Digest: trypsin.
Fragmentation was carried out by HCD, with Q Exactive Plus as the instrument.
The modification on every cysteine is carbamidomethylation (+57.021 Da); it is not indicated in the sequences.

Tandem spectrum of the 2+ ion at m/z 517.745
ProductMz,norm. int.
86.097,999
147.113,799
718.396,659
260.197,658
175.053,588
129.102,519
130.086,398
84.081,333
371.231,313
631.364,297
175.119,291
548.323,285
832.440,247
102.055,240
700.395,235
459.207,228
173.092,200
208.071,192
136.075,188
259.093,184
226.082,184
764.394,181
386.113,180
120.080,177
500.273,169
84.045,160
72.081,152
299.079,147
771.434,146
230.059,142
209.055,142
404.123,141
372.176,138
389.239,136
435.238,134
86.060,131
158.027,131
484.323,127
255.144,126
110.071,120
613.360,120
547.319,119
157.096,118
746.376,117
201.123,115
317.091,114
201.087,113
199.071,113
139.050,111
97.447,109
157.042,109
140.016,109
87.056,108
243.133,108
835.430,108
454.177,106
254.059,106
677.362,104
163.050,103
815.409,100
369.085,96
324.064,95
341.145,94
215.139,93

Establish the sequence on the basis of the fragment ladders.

Taking the precursor at m/z 517.745 with its charge of 2+, we get a neutral mass of 1033.475 Da.

Take water plus a proton (19.018) as the start and read the y series from the C-terminus:
y1 147.113: +128.095 = K
y2 260.197: +113.084 = L/I
y3 389.239: +129.042 = E
y5 631.364: +242.125 = a gap (could be E + L/I, or K + N, in either order)
y6 718.396: +87.032 = S
y7 832.440: +114.044 = N
Subtract the last y ion from the whole peptide (MH+): 202.04 = a gap (could be D + S, in either order)

Take a proton (1.007) as the start and read the b series from the N-terminus:
b? 317.091: +316.084 = an unassigned stretch
b? 404.123: +87.032 = S

So far the sequence reads [202.04]NS[242.125]ELK, with masses in place of the unread parts. Each L may be isoleucine.

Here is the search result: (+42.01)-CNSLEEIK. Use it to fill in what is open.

The gap of 202.04 is (+42.01)-C(+57.02), calculated 202.041.
The gap of 242.125 is LE, calculated 242.127.
Total: 1033.475 Da calculated, 1033.475 Da from the precursor.

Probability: 90%
Annotated peaks: Imm-L/I 86.10, y1 147.11, y6 718.40, y2 260.20, a1 175.05, y1-H2O 129.10, y1-NH3 130.09, Imm-K-NH3 84.08, y3-H2O 371.23, y5 631.36, y7 832.44, Imm-E 102.06, int. SLEE 459.21, int. EE 259.09, b3-H2O 386.11, y4-H2O 500.27, Imm-E-H2O 84.05, b2-H2O 299.08, b3 404.12, int. LEE 372.18, y3 389.24, y5-H2O 613.36, int. SL 201.12, b2 317.09, Imm-N 87.06, int. LE 243.13, y7-NH3 815.41, int. LE-CO 215.14